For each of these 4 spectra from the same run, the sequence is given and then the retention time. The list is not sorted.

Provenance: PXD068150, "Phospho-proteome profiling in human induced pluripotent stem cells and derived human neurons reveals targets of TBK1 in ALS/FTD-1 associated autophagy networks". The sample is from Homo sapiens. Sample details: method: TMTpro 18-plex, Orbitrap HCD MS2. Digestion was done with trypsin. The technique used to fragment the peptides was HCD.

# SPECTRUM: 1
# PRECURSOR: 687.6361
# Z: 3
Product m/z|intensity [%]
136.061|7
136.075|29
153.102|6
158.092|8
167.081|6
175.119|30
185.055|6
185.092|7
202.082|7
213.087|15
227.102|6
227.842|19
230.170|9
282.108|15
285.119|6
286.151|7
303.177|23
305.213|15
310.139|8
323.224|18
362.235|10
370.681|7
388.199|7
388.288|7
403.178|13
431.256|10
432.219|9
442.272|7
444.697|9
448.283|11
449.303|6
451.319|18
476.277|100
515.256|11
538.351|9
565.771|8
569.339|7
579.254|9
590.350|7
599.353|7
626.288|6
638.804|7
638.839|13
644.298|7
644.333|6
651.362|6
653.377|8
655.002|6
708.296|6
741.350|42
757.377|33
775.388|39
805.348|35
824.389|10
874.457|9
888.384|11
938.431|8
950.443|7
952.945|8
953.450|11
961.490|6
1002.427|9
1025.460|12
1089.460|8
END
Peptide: (+304.21)-GNPDSVSNT(+79.97)PEM(+15.99)EQR (almost certain)
Marked peaks: 158.092 is y1-NH3; 175.119 is y1; 185.092 is int(PD-CO); 202.082 is int(SN); 213.087 is int(PD); 227.102 is int(PE); 286.151 is y2-NH3; 303.177 is y2; 305.213 is tag ion; 362.235 is b1; 403.178 is y6^2+; 432.219 is y3; 444.697 is y7-H3PO4^2+; 448.283 is a2; 476.277 is b2; 515.256 is y4-CH4SO; 579.254 is y4; 644.298 is y5-CH4SO; 708.296 is y5; 741.350 is y6-CH4SO; 757.377 is b5-H2O; 775.388 is b5; 805.348 is y6; 874.457 is b6; 888.384 is y7-H3PO4; 961.490 is b7; 1002.427 is y8-H3PO4; 1089.460 is y9-H3PO4
RT: 93.6 min

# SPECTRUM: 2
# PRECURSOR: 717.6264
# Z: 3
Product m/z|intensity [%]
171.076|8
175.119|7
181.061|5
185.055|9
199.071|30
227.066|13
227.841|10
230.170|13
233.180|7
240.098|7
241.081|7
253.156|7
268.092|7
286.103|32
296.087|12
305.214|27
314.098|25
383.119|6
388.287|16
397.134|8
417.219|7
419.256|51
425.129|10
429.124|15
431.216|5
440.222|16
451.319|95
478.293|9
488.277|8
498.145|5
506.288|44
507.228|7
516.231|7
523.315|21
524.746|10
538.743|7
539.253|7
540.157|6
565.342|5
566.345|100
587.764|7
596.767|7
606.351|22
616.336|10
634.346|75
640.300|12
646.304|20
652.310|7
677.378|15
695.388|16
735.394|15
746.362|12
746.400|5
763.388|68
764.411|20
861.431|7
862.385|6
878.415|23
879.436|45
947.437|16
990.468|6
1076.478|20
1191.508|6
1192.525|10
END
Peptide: (+304.21)-NSQEDS(+79.97)EDS(+79.97)EDK(+304.21) (almost certain)
Marked peaks: 305.214 is tag ion; 419.256 is b1; 440.222 is y5-H3PO4^2+; 451.319 is y1; 478.293 is a2; 488.277 is b2-H2O; 506.288 is b2; 566.345 is y2; 606.351 is a3; 616.336 is b3-H2O; 634.346 is b3; 677.378 is y3-H2O; 695.388 is y3; 735.394 is a4; 746.362 is b4-NH3; 763.388 is b4; 764.411 is y4-H3PO4; 862.385 is y4; 878.415 is b5; 879.436 is y5-H3PO4; 947.437 is b6-H3PO4; 1076.478 is b7-H3PO4; 1191.508 is b8-H3PO4
RT: 112.1 min

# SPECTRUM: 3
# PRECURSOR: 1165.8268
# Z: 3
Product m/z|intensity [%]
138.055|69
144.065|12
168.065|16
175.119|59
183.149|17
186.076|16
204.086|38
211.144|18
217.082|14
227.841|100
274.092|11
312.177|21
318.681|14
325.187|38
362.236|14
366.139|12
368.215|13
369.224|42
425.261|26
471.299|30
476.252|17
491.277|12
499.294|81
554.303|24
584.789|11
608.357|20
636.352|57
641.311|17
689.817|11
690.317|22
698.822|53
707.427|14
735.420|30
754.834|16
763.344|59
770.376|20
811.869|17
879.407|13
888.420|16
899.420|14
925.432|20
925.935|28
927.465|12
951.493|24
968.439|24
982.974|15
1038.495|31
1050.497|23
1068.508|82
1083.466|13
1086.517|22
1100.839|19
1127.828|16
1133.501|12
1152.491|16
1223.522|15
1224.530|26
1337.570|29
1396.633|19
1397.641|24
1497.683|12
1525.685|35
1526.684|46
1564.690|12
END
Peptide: (+304.21)-GHHVTDSENDEPLNLNAS(+79.97)DS(+79.97)ESEELHR (almost certain)
Marked peaks: 175.119 is y1; 183.149 is int(PL-CO); 211.144 is int(PL); 217.082 is int(TD); 312.177 is y2; 318.681 is b3^2+; 325.187 is int(PLN); 362.236 is b1; 368.215 is b4^2+; 425.261 is y3; 471.299 is a2; 476.252 is b6^2+; 499.294 is b2; 554.303 is y4; 608.357 is a3; 636.352 is b3; 641.311 is b9^2+; 689.817 is b10-H2O^2+; 698.822 is b10^2+; 707.427 is a4; 735.420 is b4; 754.834 is b11-NH3^2+; 763.344 is b11^2+; 770.376 is y6; 811.869 is b12^2+; 899.420 is y7; 925.432 is b14^2+; 925.935 is b14^2+ isotope; 951.493 is b6; 968.439 is y8-H3PO4; 1083.466 is y9-H3PO4; 1396.633 is b10; 1397.641 is b10 isotope; 1497.683 is a11; 1525.685 is b11; 1526.684 is b11 isotope
RT: 124.6 min

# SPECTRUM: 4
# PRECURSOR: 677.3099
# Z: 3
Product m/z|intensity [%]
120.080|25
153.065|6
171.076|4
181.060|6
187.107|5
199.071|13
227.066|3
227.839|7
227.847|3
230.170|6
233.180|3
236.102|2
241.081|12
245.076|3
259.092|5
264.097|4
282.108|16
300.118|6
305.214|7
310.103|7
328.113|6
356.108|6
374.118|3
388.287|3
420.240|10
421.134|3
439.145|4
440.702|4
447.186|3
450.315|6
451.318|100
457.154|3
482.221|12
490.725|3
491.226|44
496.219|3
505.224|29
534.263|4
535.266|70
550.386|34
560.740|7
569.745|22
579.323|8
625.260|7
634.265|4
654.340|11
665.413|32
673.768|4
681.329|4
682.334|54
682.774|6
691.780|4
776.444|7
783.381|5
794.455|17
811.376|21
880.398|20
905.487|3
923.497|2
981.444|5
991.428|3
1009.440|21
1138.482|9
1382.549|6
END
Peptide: (+304.21)-DDFES(+79.97)EEEDVK(+304.21) (almost certain)
Marked peaks: 120.080 is immonium F; 227.066 is int(ED-H2O); 241.081 is int(EE-H2O); 245.076 is int(ED); 259.092 is int(EE); 305.214 is tag ion; 356.108 is int(EED-H2O); 374.118 is int(EED); 420.240 is b1; 451.318 is y1; 535.266 is b2; 550.386 is y2; 654.340 is a3; 665.413 is y3; 682.334 is b3; 776.444 is y4-H2O; 783.381 is a4; 794.455 is y4; 811.376 is b4; 880.398 is b5-H3PO4; 905.487 is y5-H2O; 923.497 is y5; 1009.440 is b6-H3PO4; 1138.482 is b7-H3PO4; 1382.549 is b9-H3PO4
RT: 149.6 min